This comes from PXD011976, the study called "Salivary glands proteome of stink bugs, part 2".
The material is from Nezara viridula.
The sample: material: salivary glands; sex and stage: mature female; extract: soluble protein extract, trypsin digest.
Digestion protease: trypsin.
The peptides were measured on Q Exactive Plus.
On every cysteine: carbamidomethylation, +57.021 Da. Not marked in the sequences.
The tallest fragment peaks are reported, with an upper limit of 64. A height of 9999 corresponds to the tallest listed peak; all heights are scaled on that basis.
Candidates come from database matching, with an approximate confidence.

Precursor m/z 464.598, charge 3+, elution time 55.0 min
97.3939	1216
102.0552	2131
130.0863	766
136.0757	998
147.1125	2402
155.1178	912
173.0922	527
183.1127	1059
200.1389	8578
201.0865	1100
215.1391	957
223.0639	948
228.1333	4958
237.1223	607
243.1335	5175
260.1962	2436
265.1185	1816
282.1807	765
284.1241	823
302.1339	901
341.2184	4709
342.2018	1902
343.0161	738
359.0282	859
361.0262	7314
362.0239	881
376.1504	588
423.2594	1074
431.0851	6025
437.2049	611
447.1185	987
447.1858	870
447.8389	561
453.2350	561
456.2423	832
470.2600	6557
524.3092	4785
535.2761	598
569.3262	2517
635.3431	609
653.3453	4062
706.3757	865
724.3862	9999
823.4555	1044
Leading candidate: NILEVVAETYIK
Posterior probability: 99%
Formula: C64H106N14O20; Share of listed intensity explained: 74%; Bond coverage: 10 of 11; Neutral mass: 1390.772 Da; Residues whose order the peaks leave open: N1-I2
Fragment assignments:
  102.0552 Imm-E
  130.0863 y1-NH3
  136.0757 Imm-Y
  147.1125 y1
  173.0922 int AE-CO
  200.1389 a2
  201.0865 int AE
  215.1391 int LE-CO
  228.1333 b2
  237.1223 int TY-CO
  243.1335 int LE
  260.1962 y2
  265.1185 int TY
  284.1241 int AET-H2O
  302.1339 int AET
  341.2184 b3
  342.2018 int LEV
  423.2594 y3
  453.2350 b4-NH3
  470.2600 b4
  524.3092 y4
  569.3262 b5
  635.3431 y5-H2O
  653.3453 y5
  706.3757 y6-H2O
  724.3862 y6
  823.4555 y7